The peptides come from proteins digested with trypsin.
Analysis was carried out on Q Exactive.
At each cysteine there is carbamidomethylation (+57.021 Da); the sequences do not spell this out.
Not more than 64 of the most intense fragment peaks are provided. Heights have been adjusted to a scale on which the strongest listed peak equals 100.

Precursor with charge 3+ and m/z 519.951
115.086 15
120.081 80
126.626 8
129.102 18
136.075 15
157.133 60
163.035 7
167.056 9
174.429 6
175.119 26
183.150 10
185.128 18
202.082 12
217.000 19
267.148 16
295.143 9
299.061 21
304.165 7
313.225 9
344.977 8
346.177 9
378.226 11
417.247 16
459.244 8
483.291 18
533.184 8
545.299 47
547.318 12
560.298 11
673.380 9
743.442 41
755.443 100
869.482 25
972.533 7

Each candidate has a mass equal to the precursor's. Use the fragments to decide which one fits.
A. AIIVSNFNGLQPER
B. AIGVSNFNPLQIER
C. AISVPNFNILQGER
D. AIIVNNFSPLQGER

B - AIGVSNFNPLQIER. How many b and y ions match? 3 for A, 8 for B, 3 for C and 3 for D.

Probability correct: 99%
Assignments:
mz,ion
120.081,imm(F)
157.133,a2
175.119,y1
185.128,b2
202.082,int(SN)
304.165,y2
378.226,y6 2+
417.247,y3
545.299,y4
755.443,y6
869.482,y7